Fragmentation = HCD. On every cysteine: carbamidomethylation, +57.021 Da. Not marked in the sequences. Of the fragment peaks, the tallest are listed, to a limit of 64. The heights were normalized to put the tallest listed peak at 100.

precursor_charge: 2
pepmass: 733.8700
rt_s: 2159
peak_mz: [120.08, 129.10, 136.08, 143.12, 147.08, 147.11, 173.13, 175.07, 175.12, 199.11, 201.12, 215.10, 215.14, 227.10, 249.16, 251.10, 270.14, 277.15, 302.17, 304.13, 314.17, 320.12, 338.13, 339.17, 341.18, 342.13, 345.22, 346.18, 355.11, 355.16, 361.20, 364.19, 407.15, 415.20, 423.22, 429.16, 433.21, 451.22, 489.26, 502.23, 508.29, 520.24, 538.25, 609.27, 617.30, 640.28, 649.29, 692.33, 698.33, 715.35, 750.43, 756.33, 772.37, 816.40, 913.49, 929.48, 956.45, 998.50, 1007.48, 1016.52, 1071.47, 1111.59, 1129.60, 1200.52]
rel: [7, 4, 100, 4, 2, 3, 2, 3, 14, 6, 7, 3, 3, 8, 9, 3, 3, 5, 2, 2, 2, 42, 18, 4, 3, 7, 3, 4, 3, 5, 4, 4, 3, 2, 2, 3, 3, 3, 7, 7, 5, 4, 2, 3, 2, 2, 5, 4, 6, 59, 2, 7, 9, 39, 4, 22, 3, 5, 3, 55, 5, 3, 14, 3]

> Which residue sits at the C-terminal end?
R, arginine.

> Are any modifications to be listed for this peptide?
No, there is none to report.

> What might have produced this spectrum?
SSYLSLTPEQWR
Posterior probability: 0.99

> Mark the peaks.
136.08 (immonium Y), 147.08 (a2), 173.13 (internal LS-CO), 175.07 (b2), 175.12 (y1), 199.11 (internal TP), 201.12 (internal LS), 215.14 (internal LT), 227.10 (internal PE), 249.16 (internal YL-CO), 251.10 (internal SY), 277.15 (internal YL), 302.17 (internal SLT), 320.12 (b3-H2O), 338.13 (b3), 346.18 (internal SYL-H2O), 355.16 (internal PEQ), 361.20 (y2), 364.19 (internal SYL), 423.22 (a4), 433.21 (b4-H2O), 451.22 (b4), 489.26 (y3), 520.24 (b5-H2O), 538.25 (b5), 698.33 (y5-NH3), 715.35 (y5), 816.40 (y6), 929.48 (y7), 998.50 (y8-H2O), 1016.52 (y8), 1111.59 (y9-H2O), 1129.60 (y9)

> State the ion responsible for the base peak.
m/z 136.08, ion immonium Y, the immonium ion of tyrosine.